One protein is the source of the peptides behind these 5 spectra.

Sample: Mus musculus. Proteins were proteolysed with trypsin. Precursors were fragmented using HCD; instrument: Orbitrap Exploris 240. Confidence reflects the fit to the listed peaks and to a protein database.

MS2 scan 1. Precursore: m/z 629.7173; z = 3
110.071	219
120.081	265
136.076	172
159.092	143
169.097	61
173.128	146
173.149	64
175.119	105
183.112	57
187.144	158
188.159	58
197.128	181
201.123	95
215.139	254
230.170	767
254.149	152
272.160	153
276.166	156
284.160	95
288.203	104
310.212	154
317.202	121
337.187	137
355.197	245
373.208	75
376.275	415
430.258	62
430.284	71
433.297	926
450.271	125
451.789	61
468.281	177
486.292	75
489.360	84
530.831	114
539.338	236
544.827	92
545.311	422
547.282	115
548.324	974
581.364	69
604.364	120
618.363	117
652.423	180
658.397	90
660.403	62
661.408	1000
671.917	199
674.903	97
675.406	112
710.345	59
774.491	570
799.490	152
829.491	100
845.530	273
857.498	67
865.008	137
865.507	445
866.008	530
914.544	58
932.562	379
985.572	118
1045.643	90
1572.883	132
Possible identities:
1) (tmt)-SIDK(tmt)WFLYK(tmt) (99%)
Peak labels:
110.071	219 (?)
120.081	265 (immonium F)
136.076	172 (immonium Y)
159.092	143 (immonium W)
169.097	61 (?)
173.128	146 (?)
173.149	64 (?)
175.119	105 (?)
183.112	57 (?)
187.144	158 (?)
188.159	58 (?)
197.128	181 (?)
201.123	95 (?)
215.139	254 (?)
230.170	767 (intact tag)
254.149	152 (?)
272.160	153 (?)
276.166	156 (?)
284.160	95 (?)
288.203	104 (?)
310.212	154 (?)
317.202	121 (b1)
337.187	137 (?)
355.197	245 (?)
373.208	75 (?)
376.275	415 (y1)
430.258	62 (?)
430.284	71 (b2)
433.297	926 (?)
450.271	125 (?)
451.789	61 (b4++)
468.281	177 (?)
486.292	75 (?)
489.360	84 (?)
530.831	114 (?)
539.338	236 (y2)
544.827	92 (b5++)
545.311	422 (b3)
547.282	115 (?)
548.324	974 (?)
581.364	69 (?)
604.364	120 (?)
618.363	117 (b6++)
652.423	180 (y3)
658.397	90 (?)
660.403	62 (?)
661.408	1000 (?)
671.917	199 (y6++)
674.903	97 (b7++)
675.406	112 (b7++ isotope)
710.345	59 (?)
774.491	570 (?)
799.490	152 (y4)
829.491	100 (?)
845.530	273 (?)
857.498	67 (?)
865.008	137 (?)
865.507	445 (?)
866.008	530 (?)
914.544	58 (?)
932.562	379 (?)
985.572	118 (y5)
1045.643	90 (?)
1572.883	132 (?)

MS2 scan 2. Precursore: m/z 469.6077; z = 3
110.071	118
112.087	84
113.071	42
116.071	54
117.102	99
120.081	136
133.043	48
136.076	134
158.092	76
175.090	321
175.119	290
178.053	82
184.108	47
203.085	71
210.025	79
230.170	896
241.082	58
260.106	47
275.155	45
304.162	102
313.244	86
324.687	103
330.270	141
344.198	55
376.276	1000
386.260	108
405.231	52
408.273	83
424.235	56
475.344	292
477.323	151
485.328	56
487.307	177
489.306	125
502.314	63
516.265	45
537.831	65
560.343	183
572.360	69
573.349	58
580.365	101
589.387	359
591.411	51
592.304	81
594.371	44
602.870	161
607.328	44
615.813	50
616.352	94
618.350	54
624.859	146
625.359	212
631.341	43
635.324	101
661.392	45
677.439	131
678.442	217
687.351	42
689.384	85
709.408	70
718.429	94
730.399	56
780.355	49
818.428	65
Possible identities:
1) AMK(tmt)EENVK(tmt) (99%)
Peak labels:
110.071	118 (?)
112.087	84 (?)
113.071	42 (?)
116.071	54 (?)
117.102	99 (?)
120.081	136 (?)
133.043	48 (?)
136.076	134 (?)
158.092	76 (?)
175.090	321 (a2)
175.119	290 (?)
178.053	82 (?)
184.108	47 (?)
203.085	71 (b2)
210.025	79 (?)
230.170	896 (intact tag)
241.082	58 (?)
260.106	47 (?)
275.155	45 (?)
304.162	102 (?)
313.244	86 (?)
324.687	103 (?)
330.270	141 (?)
344.198	55 (?)
376.276	1000 (y1)
386.260	108 (?)
405.231	52 (?)
408.273	83 (?)
424.235	56 (?)
475.344	292 (y2)
477.323	151 (?)
485.328	56 (?)
487.307	177 (?)
489.306	125 (?)
502.314	63 (?)
516.265	45 (?)
537.831	65 (?)
560.343	183 (b3)
572.360	69 (y3-NH3)
573.349	58 (?)
580.365	101 (?)
589.387	359 (y3)
591.411	51 (?)
592.304	81 (?)
594.371	44 (?)
602.870	161 (y6++)
607.328	44 (?)
615.813	50 (?)
616.352	94 (K(tmt)EE internal)
618.350	54 (MK(tmt)E internal)
624.859	146 (?)
625.359	212 (?)
631.341	43 (?)
635.324	101 (?)
661.392	45 (a4)
677.439	131 (?)
678.442	217 (?)
687.351	42 (?)
689.384	85 (b4)
709.408	70 (?)
718.429	94 (y4)
730.399	56 (?)
780.355	49 (?)
818.428	65 (b5)

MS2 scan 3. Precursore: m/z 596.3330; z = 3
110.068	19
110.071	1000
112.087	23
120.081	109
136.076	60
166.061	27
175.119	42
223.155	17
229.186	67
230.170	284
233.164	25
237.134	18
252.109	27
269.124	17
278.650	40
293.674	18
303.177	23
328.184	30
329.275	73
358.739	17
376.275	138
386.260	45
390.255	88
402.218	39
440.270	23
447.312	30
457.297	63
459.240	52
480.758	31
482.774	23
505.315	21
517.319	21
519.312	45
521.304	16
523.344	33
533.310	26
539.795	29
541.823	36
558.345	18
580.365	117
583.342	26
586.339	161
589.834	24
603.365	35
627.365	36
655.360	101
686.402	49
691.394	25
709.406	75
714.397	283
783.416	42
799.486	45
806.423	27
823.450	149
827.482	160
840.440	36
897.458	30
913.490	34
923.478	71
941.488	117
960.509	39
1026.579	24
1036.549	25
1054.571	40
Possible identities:
1) (tmt)-GVAEQLHNEGFK(tmt) (99%)
Peak labels:
110.068	19 (?)
110.071	1000 (immonium H)
112.087	23 (?)
120.081	109 (immonium F)
136.076	60 (?)
166.061	27 (?)
175.119	42 (?)
223.155	17 (?)
229.186	67 (?)
230.170	284 (intact tag)
233.164	25 (?)
237.134	18 (?)
252.109	27 (HN internal)
269.124	17 (?)
278.650	40 (?)
293.674	18 (?)
303.177	23 (?)
328.184	30 (?)
329.275	73 (?)
358.739	17 (?)
376.275	138 (y1)
386.260	45 (b2)
390.255	88 (?)
402.218	39 (?)
440.270	23 (?)
447.312	30 (?)
457.297	63 (b3)
459.240	52 (?)
480.758	31 (y6++)
482.774	23 (b7++)
505.315	21 (?)
517.319	21 (?)
519.312	45 (?)
521.304	16 (?)
523.344	33 (y2)
533.310	26 (?)
539.795	29 (b8++)
541.823	36 (?)
558.345	18 (a4)
580.365	117 (y3)
583.342	26 (?)
586.339	161 (b4)
589.834	24 (?)
603.365	35 (?)
627.365	36 (?)
655.360	101 (?)
686.402	49 (a5)
691.394	25 (y4-H2O)
709.406	75 (y4)
714.397	283 (b5)
783.416	42 (?)
799.486	45 (a6)
806.423	27 (y5-NH3)
823.450	149 (y5)
827.482	160 (b6)
840.440	36 (?)
897.458	30 (?)
913.490	34 (?)
923.478	71 (?)
941.488	117 (?)
960.509	39 (y6)
1026.579	24 (?)
1036.549	25 (?)
1054.571	40 (?)

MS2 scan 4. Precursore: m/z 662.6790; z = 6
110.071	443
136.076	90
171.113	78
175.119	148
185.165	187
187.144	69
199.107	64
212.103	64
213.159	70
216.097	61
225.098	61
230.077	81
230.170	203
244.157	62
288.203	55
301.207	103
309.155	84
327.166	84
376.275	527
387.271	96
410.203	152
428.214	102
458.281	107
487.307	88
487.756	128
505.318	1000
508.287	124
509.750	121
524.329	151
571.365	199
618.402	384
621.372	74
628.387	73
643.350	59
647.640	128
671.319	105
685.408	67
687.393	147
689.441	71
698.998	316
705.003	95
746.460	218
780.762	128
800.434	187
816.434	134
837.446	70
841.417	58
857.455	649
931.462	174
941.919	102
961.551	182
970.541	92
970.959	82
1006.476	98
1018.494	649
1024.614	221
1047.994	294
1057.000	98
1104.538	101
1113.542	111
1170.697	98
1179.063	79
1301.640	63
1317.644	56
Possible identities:
1) VISHAISEHVEDAGVHSGDATLMLPTQTISQGAIEK(tmt) (99%)
Peak labels:
110.071	443 (immonium H)
136.076	90 (?)
171.113	78 (PT-CO internal)
175.119	148 (?)
185.165	187 (a2)
187.144	69 (?)
199.107	64 (PT internal)
212.103	64 (?)
213.159	70 (b2)
216.097	61 (SQ internal)
225.098	61 (SH internal)
230.077	81 (?)
230.170	203 (intact tag)
244.157	62 (y2-H2O++)
288.203	55 (?)
301.207	103 (?)
309.155	84 (PTQ-H2O internal)
327.166	84 (PTQ internal)
376.275	527 (y1)
387.271	96 (?)
410.203	152 (?)
428.214	102 (PTQT internal)
458.281	107 (?)
487.307	88 (y2-H2O)
487.756	128 (b9++)
505.318	1000 (y2)
508.287	124 (b5)
509.750	121 (?)
524.329	151 (?)
571.365	199 (?)
618.402	384 (y3)
621.372	74 (b6)
628.387	73 (?)
643.350	59 (?)
647.640	128 (b19+++)
671.319	105 (b20+++)
685.408	67 (?)
687.393	147 (?)
689.441	71 (y4)
698.998	316 (?)
705.003	95 (b21+++)
746.460	218 (y5)
780.762	128 (?)
800.434	187 (?)
816.434	134 (?)
837.446	70 (b8)
841.417	58 (b16++)
857.455	649 (?)
931.462	174 (?)
941.919	102 (?)
961.551	182 (y7)
970.541	92 (?)
970.959	82 (b19++)
1006.476	98 (b20++)
1018.494	649 (?)
1024.614	221 (?)
1047.994	294 (b21-H2O++)
1057.000	98 (b21++)
1104.538	101 (b22-H2O++)
1113.542	111 (b22++)
1170.697	98 (?)
1179.063	79 (b23++)
1301.640	63 (?)
1317.644	56 (b12)

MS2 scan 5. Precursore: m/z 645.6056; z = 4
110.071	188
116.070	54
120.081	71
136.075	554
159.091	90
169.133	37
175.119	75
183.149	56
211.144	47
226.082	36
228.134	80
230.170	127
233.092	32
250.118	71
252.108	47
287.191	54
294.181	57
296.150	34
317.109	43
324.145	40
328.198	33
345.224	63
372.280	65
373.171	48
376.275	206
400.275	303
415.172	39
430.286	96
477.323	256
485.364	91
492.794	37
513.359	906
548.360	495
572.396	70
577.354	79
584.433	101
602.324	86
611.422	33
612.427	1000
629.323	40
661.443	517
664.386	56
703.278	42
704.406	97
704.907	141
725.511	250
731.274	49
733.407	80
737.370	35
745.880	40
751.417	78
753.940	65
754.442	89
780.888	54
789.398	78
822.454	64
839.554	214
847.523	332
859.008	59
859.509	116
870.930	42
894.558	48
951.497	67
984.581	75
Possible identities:
1) (tmt)-GLLVLNYSNDYNHWLATK(tmt) (99%)
Peak labels:
110.071	188 (immonium H)
116.070	54 (?)
120.081	71 (?)
136.075	554 (immonium Y)
159.091	90 (immonium W)
169.133	37 (?)
175.119	75 (?)
183.149	56 (?)
211.144	47 (?)
226.082	36 (?)
228.134	80 (LN internal)
230.170	127 (intact tag)
233.092	32 (?)
250.118	71 (?)
252.108	47 (NH internal)
287.191	54 (b1)
294.181	57 (?)
296.150	34 (HW-CO internal)
317.109	43 (SND internal)
324.145	40 (HW internal)
328.198	33 (?)
345.224	63 (?)
372.280	65 (a2)
373.171	48 (?)
376.275	206 (y1)
400.275	303 (b2)
415.172	39 (YNH internal)
430.286	96 (?)
477.323	256 (y2)
485.364	91 (a3)
492.794	37 (y6++)
513.359	906 (b3)
548.360	495 (y3)
572.396	70 (?)
577.354	79 (?)
584.433	101 (a4)
602.324	86 (?)
611.422	33 (?)
612.427	1000 (b4)
629.323	40 (?)
661.443	517 (y4)
664.386	56 (?)
703.278	42 (?)
704.406	97 (?)
704.907	141 (?)
725.511	250 (b5)
731.274	49 (?)
733.407	80 (?)
737.370	35 (y10-NH3++)
745.880	40 (y10++)
751.417	78 (?)
753.940	65 (?)
754.442	89 (?)
780.888	54 (y11-NH3++)
789.398	78 (y11++)
822.454	64 (?)
839.554	214 (b6)
847.523	332 (y5)
859.008	59 (?)
859.509	116 (?)
870.930	42 (y12++)
894.558	48 (?)
951.497	67 (?)
984.581	75 (y6)

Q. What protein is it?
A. Carbamoyl-phosphate synthase [ammonia], mitochondrial (Cps1, Q8C196).

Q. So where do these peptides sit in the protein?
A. GLLVLNYSNDYNHWLATK (130-147), AMKEENVK (451-458), SIDKWFLYK (872-880), VISHAISEHVEDAGVHSGDATLMLPTQTISQGAIEK (1187-1222), GVAEQLHNEGFK (1376-1387).

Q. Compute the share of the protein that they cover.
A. 83 out of 1500 residues (6%).